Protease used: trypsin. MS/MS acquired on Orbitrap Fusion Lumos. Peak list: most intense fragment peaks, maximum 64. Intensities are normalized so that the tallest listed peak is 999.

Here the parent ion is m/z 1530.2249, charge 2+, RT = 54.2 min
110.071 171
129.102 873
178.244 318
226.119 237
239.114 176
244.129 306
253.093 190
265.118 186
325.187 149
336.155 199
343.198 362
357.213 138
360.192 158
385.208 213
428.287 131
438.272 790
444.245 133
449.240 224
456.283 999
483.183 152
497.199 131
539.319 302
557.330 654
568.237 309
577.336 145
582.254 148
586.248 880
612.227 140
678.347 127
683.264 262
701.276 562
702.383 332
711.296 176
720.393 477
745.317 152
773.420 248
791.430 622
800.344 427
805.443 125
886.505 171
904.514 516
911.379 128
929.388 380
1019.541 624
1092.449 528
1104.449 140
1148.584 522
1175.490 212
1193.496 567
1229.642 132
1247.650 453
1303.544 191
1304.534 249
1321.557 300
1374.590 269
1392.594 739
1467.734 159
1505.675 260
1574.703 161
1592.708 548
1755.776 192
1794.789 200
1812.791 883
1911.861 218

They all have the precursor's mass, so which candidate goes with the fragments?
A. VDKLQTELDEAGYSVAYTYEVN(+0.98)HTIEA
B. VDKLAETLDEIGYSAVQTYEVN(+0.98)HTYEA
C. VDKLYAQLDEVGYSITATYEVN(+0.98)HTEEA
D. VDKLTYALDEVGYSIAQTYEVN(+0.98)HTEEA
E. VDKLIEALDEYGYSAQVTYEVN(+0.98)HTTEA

Choice D, VDKLTYALDEVGYSIAQTYEVN(+0.98)HTEEA.

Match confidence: almost certain, 98%
What each peak is:
  110.07 H immonium
  239.11 HT internal
  244.13 DK internal
  253.09 N(+0.98)H internal
  265.12 TY internal
  325.19 b3-H2O+
  336.16 TYA internal
  343.20 b3+
  357.21 DKL internal
  428.29 a4+
  438.27 b4-H2O+
  449.24 LTYA internal
  456.28 b4+
  483.18 N(+0.98)HTE internal
  497.20 HTEE internal
  539.32 b5-H2O+
  557.33 b5+
  568.24 y5-H2O+
  586.25 y5+
  683.26 y6-H2O+
  701.28 y6+
  702.38 b6-H2O+
  720.39 b6+
  773.42 b7-H2O+
  791.43 b7+
  800.34 y7+
  886.51 b8-H2O+
  904.51 b8+
  911.38 y8-H2O+
  929.39 y8+
  1019.54 b9+
  1092.45 y9+
  1148.58 b10+
  1175.49 y10-H2O+
  1193.50 y10+
  1229.64 b11-H2O+
  1247.65 b11+
  1303.54 y11-H2O+
  1304.53 y11-NH3+
  1321.56 y11+
  1374.59 y12-H2O+
  1392.59 y12+
  1467.73 b13+
  1505.68 y13+
  1574.70 y14-H2O+
  1592.71 y14+
  1755.78 y15+
  1794.79 y16-H2O+
  1812.79 y16+
  1911.86 y17+